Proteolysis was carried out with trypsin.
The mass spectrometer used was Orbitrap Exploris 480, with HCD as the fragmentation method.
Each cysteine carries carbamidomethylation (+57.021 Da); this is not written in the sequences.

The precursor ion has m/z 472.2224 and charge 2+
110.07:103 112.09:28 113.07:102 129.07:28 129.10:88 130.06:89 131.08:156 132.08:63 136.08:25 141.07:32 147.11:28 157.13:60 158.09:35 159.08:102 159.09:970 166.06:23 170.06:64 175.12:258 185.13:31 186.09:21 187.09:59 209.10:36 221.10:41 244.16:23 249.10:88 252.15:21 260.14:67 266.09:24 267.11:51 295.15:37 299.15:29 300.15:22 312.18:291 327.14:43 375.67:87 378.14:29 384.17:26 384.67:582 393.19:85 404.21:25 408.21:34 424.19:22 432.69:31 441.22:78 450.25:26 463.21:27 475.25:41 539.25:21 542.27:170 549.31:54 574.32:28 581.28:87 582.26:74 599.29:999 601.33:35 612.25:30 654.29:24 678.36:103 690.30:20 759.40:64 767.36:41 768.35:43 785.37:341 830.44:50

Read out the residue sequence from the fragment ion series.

The precursor has m/z 472.2224 and charge 2+, which gives a neutral mass of 942.430 Da.

y fragments, read from the C-terminus, starting with one water and one proton (19.018):
y1 175.12: +156.10 = R
y2 312.18: +137.06 = H
y3 441.22: +129.04 = E
y4 542.27: +101.05 = T
y5 599.29: +57.02 = G
y6 785.37: +186.08 = W
MH+ exceeds the last y ion by 158.07, corresponding to a mass that would fit A + S, or G + T

What the steps support is <gap 158.07>WGTEHR; they leave the rest open.

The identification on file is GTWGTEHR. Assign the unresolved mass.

158.07 = GT (calculated 158.069)
The peptide's calculated mass is 942.431 Da.

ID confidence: very strong
Assignments:
m/z 110.07: imm(H)
m/z 112.09: imm(R-NH3)
m/z 131.08: a2
m/z 141.07: b2-H2O
m/z 158.09: y1-NH3
m/z 159.08: b2
m/z 159.09: imm(W)
m/z 175.12: y1
m/z 249.10: int. EH-H2O
m/z 267.11: int. EH
m/z 295.15: y2-NH3
m/z 300.15: y5^2+
m/z 312.18: y2
m/z 327.14: b3-H2O
m/z 384.67: y6-NH3^2+
m/z 393.19: y6^2+
m/z 424.19: y3-NH3
m/z 441.22: y3
m/z 463.21: precursor-H2O^2+
m/z 542.27: y4
m/z 581.28: y5-H2O
m/z 582.26: y5-NH3
m/z 599.29: y5
m/z 767.36: y6-H2O
m/z 768.35: y6-NH3
m/z 785.37: y6